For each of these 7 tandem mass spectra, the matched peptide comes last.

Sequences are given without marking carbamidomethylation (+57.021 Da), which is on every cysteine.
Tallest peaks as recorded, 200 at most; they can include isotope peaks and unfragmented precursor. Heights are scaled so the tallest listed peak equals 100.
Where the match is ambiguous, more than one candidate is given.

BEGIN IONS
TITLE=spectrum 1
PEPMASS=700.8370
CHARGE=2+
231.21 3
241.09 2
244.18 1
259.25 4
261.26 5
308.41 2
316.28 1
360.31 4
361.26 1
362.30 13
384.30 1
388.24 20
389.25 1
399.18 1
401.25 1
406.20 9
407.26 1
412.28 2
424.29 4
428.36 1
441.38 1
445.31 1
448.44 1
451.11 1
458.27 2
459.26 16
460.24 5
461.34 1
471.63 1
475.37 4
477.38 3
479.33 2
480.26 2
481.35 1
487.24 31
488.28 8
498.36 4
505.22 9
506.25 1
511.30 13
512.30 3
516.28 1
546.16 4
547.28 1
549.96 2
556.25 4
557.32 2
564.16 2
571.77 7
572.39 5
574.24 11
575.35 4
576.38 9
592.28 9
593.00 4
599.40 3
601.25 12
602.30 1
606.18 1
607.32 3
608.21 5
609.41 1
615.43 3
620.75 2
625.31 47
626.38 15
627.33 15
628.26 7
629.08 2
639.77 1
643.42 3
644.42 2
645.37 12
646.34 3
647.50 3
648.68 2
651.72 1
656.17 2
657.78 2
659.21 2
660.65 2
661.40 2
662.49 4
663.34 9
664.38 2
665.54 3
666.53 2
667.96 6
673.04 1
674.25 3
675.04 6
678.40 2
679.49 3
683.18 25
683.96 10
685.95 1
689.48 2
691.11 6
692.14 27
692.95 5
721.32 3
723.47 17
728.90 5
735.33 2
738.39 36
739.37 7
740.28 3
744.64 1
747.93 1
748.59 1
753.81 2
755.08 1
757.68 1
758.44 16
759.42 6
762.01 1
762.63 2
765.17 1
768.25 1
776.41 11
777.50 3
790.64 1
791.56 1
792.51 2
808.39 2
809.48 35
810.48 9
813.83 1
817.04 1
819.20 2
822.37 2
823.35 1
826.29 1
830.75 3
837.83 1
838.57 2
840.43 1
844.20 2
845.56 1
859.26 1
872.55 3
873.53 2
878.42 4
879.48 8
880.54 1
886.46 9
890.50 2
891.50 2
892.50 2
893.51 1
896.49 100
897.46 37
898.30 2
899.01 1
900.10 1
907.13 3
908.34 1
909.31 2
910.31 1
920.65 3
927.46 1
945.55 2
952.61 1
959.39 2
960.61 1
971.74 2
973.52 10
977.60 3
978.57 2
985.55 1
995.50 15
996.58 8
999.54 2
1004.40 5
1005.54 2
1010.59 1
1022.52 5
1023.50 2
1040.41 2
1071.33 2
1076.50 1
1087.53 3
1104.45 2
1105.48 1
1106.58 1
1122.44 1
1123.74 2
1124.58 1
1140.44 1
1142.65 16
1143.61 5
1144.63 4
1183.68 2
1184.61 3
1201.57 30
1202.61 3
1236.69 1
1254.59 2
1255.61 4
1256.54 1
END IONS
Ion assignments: 261.26 -> y2 +NK, 424.29 -> y3 +Y, 511.30 -> y4 +S, 625.31 -> y5 +N, 738.39 -> y6 +I, 809.48 -> y7 +A, 896.49 -> y8 +S, 995.50 -> y9 +V, 1142.65 -> y10 +F, 259.25 -> b2 +EE, 406.20 -> b3 +F, 505.22 -> b4 +V, 592.28 -> b5 +S, 663.34 -> b6 +A, 776.41 -> b7 +I, 890.50 -> b8 +N, 607.32 -> y5-H2O, 878.42 -> y8-H2O, 879.48 -> y8-NH3, 627.33 -> y11-H2O^2, 388.24 -> b3-H2O, 487.24 -> b4-H2O, 574.24 -> b5-H2O, 645.37 -> b6-H2O, 758.44 -> b7-H2O, 959.39 -> b9-H2O, 231.21 -> a2, 692.14 -> p-H2O^2, 389.25 -> b3-H2O 13C, 488.28 -> b4-H2O 13C, 506.25 -> b4 13C, 512.30 -> y4 13C, 575.35 -> b5-H2O 13C, 626.38 -> y5 13C, 646.34 -> b6-H2O 13C, 664.38 -> b6 13C, 739.37 -> y6 13C, 759.42 -> b7-H2O 13C, 777.50 -> b7 13C, 810.48 -> y7 13C, 880.54 -> y8-NH3 13C, 897.46 -> y8 13C, 996.58 -> y9 13C, 1143.61 -> y10 13C
Top hit: EEFVSAINSYNK, probability 99%
Precursor mass error: -1.8 ppm | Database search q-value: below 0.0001 | Precursor neutral mass: 1399.659 Da

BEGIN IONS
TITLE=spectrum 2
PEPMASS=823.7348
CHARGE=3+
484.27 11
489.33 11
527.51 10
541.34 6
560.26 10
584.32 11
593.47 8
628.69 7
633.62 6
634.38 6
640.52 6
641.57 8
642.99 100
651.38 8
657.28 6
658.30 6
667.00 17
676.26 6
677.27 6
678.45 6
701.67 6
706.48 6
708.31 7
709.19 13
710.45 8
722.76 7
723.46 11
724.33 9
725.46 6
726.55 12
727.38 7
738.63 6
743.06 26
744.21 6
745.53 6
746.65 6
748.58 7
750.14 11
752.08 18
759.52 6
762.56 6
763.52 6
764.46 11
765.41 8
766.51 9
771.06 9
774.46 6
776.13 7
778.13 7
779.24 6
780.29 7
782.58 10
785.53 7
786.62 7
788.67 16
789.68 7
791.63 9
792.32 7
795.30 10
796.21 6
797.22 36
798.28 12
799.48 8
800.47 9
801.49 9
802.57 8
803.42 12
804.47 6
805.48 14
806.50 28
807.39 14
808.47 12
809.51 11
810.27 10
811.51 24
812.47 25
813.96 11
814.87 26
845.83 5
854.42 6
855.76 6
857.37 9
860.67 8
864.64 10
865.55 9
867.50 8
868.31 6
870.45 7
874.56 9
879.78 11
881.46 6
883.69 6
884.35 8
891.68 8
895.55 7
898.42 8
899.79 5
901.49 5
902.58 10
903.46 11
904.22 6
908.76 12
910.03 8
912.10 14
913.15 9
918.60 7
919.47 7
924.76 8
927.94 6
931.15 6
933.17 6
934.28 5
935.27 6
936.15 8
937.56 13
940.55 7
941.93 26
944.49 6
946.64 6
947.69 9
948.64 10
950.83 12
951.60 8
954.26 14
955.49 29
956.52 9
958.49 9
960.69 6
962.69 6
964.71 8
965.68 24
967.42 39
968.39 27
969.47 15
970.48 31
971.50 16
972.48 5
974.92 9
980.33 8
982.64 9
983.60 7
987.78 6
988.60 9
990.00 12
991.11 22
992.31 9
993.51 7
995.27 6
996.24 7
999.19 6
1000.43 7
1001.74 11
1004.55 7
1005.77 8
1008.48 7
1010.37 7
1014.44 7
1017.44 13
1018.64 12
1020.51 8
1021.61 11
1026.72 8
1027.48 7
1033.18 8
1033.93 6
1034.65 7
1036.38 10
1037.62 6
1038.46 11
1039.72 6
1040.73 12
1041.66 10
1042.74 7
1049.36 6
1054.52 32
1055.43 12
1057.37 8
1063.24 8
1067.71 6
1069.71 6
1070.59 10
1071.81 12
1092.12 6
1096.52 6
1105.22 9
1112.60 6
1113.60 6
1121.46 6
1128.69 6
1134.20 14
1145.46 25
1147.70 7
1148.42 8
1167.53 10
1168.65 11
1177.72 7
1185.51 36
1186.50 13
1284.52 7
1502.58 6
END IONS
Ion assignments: 489.33 -> y4, 560.26 -> y5 +A, 723.46 -> y6 +Y, 870.45 -> y7 +F, 967.42 -> y8 +P, 1054.52 -> y9 +S, 857.37 -> b9, 970.48 -> b10 +L, 1502.58 -> b15, 752.08 -> b15^2, 800.47 -> b16^2 +P, 955.49 -> b18^2 +FY, 991.11 -> b19^2 +A, 642.99 -> y11^2 or b13^2, 1167.53 -> y10-H2O or b12-H2O, 1185.51 -> y10 or b12, 968.39 -> y8 13C, 971.50 -> b10 13C, 1055.43 -> y9 13C
Top hit: APGNM[+15.9949]LEGALTNVMSPFYASNLR, probability 95%
Precursor mass error: -0.1 ppm | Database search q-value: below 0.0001 | Precursor neutral mass: 2468.183 Da

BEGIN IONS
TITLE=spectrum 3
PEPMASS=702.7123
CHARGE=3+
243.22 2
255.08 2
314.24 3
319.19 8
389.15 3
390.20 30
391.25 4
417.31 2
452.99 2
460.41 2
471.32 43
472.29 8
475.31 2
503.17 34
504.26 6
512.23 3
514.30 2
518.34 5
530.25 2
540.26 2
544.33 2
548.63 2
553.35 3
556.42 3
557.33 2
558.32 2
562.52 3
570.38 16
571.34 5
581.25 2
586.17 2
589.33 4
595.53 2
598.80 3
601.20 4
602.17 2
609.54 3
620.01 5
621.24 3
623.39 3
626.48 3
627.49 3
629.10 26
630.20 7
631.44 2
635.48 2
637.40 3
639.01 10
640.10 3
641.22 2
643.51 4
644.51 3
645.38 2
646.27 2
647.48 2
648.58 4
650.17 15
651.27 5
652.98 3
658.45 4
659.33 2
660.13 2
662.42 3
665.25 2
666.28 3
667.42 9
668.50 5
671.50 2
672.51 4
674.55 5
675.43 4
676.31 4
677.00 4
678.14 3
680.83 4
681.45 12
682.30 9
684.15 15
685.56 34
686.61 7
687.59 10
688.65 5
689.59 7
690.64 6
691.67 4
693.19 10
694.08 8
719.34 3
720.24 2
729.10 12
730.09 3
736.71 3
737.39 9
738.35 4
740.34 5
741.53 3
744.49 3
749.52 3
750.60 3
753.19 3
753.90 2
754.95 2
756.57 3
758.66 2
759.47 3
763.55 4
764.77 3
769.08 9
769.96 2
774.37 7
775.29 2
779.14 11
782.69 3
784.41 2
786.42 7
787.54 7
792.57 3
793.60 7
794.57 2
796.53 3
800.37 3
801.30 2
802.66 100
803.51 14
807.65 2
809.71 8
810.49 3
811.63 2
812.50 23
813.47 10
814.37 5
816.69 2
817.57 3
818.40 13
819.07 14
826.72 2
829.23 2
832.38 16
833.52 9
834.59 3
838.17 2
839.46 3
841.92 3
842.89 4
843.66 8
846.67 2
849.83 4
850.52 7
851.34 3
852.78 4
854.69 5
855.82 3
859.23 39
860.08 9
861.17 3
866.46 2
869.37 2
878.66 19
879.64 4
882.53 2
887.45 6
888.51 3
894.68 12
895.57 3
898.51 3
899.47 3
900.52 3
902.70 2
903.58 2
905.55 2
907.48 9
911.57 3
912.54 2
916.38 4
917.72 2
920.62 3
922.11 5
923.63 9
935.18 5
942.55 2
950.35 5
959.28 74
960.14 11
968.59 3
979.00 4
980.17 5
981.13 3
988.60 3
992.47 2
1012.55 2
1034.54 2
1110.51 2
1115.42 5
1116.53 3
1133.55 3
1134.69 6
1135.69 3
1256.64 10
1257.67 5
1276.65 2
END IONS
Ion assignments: 471.32 -> y4, 570.38 -> y5 +V, 812.50 -> y7 +LE, 911.57 -> y8 +V, 1256.64 -> y11 +PFT, 629.10 -> y11^2, 685.56 -> y12^2 +I, 729.10 -> y13^2 +S, 802.66 -> y14^2 +F, 859.23 -> y15^2 +I, 894.68 -> y16^2 +A, 959.28 -> y17^2 +E, 319.19 -> b2 +[+42.0106]-M[+15.9949]E, 390.20 -> b3 +A, 503.17 -> b4 +I, 650.17 -> b5 +F, 737.39 -> b6 +S, 769.08 -> b13^2, 818.40 -> b14^2 +V, 681.45 -> y6-H2O, 832.38 -> b7-H2O, 639.01 -> b11-H2O^2, 391.25 -> b3 13C, 472.29 -> y4 13C, 504.26 -> b4 13C, 571.34 -> y5 13C, 651.27 -> b5 13C, 738.35 -> b6 13C, 813.47 -> y7 13C, 833.52 -> b7-H2O 13C, 912.54 -> y8 13C, 1257.67 -> y11 13C
Top hit: [+42.0106]-M[+15.9949]EAIFSIPFTVLEVPNLK, probability 99%
Precursor mass error: +1.5 ppm | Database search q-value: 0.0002 | Source protein: Oligosaccharyltransferase complex subunit (CGI_10015493, K1QR92) | Precursor neutral mass: 2105.115 Da

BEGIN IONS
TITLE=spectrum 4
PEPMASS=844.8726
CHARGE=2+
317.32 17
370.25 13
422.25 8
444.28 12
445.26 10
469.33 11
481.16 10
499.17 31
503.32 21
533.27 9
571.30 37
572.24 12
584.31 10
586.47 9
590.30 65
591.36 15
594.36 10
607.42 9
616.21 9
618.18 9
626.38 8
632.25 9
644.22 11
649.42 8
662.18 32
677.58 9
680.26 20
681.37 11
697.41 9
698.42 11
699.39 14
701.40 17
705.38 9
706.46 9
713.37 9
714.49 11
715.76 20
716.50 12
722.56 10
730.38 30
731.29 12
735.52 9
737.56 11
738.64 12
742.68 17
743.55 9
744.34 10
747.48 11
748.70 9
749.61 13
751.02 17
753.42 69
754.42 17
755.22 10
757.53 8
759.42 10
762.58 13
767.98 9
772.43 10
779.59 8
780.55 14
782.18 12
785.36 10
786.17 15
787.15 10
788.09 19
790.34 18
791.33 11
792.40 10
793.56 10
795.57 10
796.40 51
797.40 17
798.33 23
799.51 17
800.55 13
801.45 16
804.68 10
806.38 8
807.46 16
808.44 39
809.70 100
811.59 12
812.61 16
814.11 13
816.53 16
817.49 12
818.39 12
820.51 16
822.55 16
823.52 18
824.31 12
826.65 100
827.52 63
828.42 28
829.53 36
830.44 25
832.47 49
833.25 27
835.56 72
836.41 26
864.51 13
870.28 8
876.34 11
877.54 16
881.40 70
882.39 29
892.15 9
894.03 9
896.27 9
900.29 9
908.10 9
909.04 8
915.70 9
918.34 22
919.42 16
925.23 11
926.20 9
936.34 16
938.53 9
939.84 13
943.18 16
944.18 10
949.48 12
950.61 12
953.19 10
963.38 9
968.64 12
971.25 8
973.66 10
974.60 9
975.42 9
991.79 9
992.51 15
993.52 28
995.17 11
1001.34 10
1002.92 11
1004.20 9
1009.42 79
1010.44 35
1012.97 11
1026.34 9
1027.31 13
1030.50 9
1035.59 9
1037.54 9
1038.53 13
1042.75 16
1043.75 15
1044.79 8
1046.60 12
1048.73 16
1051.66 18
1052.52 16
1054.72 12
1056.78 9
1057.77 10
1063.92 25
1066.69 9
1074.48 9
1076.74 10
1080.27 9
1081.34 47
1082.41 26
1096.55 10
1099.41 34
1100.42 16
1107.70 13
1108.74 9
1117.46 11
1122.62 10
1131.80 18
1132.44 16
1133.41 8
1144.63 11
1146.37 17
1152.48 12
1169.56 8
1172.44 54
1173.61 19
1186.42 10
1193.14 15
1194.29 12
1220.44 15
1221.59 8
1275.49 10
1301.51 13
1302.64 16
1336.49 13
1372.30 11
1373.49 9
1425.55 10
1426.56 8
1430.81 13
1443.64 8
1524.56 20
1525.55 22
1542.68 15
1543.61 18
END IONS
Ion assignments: 317.32 -> y3 +AVK, 503.32 -> y4 +W, 590.30 -> y5 +S, 753.42 -> y6 +Y, 881.40 -> y7 +Q, 1009.42 -> y8 +Q, 1172.44 -> y9 +Y, 1301.51 -> y10 +E, 680.26 -> b5, 808.44 -> b6 +Q, 936.34 -> b7 +Q, 1099.41 -> b8 +Y, 1186.42 -> b9 +S, 1443.64 -> b11 +WA, 499.17 -> b4-H2O, 662.18 -> b5-H2O, 918.34 -> b7-H2O, 1081.34 -> b8-H2O, 1425.55 -> b11-H2O, 1524.56 -> b12-H2O, 1542.68 -> b12 or y12-NH3, 835.56 -> p-H2O^2, 591.36 -> y5 13C, 681.37 -> b5 13C, 754.42 -> y6 13C, 882.39 -> y7 13C, 919.42 -> b7-H2O 13C, 1010.44 -> y8 13C, 1100.42 -> b8 13C, 1173.61 -> y9 13C
Top hit: EEEEYQQYSWAVK, probability 99%
Precursor mass error: -3.5 ppm | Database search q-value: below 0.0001 | Source protein: Formin-binding protein 1-like protein (A0A8W8KZG0) | Precursor neutral mass: 1687.731 Da

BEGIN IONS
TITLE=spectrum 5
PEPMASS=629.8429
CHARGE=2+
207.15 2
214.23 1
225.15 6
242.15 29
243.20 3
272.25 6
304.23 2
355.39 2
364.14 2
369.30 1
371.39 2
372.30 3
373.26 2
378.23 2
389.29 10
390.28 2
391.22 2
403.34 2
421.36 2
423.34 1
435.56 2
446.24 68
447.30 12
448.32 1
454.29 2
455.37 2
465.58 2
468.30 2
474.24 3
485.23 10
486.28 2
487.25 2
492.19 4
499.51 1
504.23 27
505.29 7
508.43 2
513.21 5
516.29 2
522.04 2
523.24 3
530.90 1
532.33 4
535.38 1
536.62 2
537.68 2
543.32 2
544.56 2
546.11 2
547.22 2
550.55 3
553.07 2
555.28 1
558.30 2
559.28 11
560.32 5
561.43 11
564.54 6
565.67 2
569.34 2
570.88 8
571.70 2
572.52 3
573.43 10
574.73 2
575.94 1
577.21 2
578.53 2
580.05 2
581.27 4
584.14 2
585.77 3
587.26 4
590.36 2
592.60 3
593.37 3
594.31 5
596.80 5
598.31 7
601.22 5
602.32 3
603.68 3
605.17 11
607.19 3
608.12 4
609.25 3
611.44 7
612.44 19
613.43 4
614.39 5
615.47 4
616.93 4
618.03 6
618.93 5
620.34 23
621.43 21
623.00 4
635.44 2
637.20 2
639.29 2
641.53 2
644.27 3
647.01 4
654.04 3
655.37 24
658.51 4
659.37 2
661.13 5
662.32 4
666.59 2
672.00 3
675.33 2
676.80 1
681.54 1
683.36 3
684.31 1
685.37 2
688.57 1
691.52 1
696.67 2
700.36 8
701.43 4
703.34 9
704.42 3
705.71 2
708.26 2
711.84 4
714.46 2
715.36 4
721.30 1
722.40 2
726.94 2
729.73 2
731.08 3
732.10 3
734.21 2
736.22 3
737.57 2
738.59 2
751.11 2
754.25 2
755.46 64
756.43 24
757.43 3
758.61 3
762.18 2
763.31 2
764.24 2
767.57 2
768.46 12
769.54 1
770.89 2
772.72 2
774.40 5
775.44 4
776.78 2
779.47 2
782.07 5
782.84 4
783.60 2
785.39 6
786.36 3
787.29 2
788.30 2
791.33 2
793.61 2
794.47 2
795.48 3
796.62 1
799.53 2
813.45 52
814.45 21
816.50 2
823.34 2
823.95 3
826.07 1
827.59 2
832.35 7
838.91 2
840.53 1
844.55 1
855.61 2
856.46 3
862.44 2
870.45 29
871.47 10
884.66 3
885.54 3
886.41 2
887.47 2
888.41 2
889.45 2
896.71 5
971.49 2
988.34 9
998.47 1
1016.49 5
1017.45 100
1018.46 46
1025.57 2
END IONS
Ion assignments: 446.24 -> y4, 559.28 -> y5 +L, 755.46 -> y7 +PV, 870.45 -> y8 +D, 1017.45 -> y9 +F, 573.43 -> y10^2 +Q, 242.15 -> b2 +IQ, 389.29 -> b3 +F, 504.23 -> b4 +D, 601.22 -> b5 +P, 700.36 -> b6 +V, 813.45 -> b7 +L, 225.15 -> b2-NH3, 487.25 -> b4-NH3, 683.36 -> b6-NH3, 795.48 -> b7-H2O, 390.28 -> b3 13C, 447.30 -> y4 13C, 505.29 -> b4 13C, 560.32 -> y5 13C, 684.31 -> b6-NH3 13C, 701.43 -> b6 13C, 756.43 -> y7 13C, 796.62 -> b7-H2O 13C, 814.45 -> b7 13C, 871.47 -> y8 13C, 1018.46 -> y9 13C
Top hit: IQFDPVLPSSR, probability 99%
Precursor mass error: -0.4 ppm | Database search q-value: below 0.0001 | Precursor neutral mass: 1257.671 Da

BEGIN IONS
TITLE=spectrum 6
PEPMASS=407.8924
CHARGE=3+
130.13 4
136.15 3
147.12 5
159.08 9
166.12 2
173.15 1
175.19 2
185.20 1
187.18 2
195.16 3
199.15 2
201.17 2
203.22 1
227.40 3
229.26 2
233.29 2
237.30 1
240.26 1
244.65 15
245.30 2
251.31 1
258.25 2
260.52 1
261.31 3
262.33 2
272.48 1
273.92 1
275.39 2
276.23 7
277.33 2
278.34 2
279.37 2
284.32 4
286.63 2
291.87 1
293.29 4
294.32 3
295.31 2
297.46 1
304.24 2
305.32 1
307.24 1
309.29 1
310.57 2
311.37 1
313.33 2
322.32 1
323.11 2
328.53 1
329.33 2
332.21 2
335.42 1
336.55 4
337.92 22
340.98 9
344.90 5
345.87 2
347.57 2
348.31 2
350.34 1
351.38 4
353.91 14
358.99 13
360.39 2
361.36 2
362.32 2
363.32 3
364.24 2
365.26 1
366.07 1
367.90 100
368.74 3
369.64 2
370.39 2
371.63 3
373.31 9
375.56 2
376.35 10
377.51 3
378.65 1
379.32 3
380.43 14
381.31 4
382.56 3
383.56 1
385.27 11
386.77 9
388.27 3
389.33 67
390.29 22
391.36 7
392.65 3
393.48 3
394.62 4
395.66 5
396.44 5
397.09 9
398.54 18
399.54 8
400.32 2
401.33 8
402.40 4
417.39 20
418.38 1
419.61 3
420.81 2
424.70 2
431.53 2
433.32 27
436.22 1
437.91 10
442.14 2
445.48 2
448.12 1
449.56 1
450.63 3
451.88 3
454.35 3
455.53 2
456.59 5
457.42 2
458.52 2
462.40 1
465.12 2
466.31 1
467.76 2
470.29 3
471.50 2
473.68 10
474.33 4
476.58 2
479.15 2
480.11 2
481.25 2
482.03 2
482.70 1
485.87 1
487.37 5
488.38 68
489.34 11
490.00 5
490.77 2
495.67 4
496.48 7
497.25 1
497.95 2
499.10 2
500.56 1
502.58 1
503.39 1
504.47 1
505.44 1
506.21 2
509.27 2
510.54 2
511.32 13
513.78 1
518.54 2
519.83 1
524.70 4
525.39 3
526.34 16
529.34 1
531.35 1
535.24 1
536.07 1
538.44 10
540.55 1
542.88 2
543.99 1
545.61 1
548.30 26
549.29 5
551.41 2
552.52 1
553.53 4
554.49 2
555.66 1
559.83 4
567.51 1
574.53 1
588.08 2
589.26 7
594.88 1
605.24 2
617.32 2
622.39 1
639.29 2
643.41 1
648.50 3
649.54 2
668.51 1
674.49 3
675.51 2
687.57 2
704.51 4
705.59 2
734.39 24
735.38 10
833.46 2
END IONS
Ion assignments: 147.12 -> y1 +K, 276.23 -> y2 +E, 389.33 -> y3 +L, 488.38 -> y4 +V, 244.65 -> y4^2, 674.49 -> y5 +W, 337.92 -> y5^2, 385.27 -> b3 +RLD, 548.30 -> b4 +Y, 734.39 -> b5 +W, 367.90 -> b5^2, 833.46 -> b6 +V, 417.39 -> b6^2, 473.68 -> b7^2 +L, 538.44 -> b8^2 +E, 136.15 -> immonium Y, 159.08 -> immonium W, 390.29 -> y3 13C, 489.34 -> y4 13C, 549.29 -> b4 13C, 675.51 -> y5 13C, 735.38 -> b5 13C
Top hit: RLDYWVLEK, probability 99%
Precursor mass error: +0.0 ppm | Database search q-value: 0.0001 | Precursor neutral mass: 1220.655 Da

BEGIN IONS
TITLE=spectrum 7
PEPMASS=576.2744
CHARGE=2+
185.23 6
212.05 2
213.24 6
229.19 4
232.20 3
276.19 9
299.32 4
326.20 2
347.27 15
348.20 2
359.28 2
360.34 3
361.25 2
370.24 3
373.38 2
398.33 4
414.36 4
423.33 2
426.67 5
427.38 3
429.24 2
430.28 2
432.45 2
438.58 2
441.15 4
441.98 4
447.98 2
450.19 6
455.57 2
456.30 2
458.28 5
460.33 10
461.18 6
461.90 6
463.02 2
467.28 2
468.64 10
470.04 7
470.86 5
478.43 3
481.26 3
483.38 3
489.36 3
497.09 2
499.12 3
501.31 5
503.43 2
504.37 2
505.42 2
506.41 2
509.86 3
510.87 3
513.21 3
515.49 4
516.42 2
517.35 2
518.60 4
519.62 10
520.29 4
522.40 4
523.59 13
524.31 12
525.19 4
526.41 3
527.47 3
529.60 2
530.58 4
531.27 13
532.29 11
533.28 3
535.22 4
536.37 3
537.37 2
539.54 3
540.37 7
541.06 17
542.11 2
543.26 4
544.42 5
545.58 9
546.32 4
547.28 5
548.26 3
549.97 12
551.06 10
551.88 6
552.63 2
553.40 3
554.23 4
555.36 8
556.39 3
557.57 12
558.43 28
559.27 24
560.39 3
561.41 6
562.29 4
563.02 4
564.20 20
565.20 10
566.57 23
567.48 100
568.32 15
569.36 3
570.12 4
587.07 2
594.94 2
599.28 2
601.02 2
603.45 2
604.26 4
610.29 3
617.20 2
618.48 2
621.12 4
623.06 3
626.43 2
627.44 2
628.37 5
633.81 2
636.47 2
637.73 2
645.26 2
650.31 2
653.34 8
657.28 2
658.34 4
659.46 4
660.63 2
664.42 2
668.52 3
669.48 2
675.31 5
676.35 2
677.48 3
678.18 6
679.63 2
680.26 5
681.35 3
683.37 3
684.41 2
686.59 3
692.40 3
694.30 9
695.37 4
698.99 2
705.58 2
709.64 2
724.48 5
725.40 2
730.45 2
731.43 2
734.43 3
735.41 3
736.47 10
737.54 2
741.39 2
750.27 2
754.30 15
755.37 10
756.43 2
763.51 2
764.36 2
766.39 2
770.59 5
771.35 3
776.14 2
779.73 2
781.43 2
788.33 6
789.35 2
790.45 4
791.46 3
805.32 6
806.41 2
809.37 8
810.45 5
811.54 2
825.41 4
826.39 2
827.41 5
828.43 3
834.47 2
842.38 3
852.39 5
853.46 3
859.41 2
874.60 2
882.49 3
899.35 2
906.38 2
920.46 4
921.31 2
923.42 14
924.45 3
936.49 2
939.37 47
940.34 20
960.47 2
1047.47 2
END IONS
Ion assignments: 276.19 -> y2 +TR, 347.27 -> y3 +A, 460.33 -> y4 +L, 531.27 -> y5 +A, 694.30 -> y6 +Y, 809.37 -> y7 +D, 923.42 -> y8 +N, 519.62 -> y9^2 +N, 805.32 -> b7, 326.20 -> b3-NH3, 441.15 -> b4-NH3, 567.48 -> p-H2O^2, 695.37 -> y6 13C, 806.41 -> b7 13C, 810.45 -> y7 13C, 924.45 -> y8 13C
Top hit: NNNDYALATR, probability 99%
Precursor mass error: -2.1 ppm | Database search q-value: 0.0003 | Precursor neutral mass: 1150.534 Da

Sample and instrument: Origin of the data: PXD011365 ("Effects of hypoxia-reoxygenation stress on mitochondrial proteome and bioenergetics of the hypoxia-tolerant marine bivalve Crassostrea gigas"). Taxon: Magallana gigas. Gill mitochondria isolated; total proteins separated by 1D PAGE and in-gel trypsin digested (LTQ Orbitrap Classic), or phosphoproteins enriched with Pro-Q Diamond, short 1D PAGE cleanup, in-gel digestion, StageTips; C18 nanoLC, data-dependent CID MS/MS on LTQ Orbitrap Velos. Protease for the digest: trypsin. Fragments were measured at unit resolution, so match them within 0.5 m/z.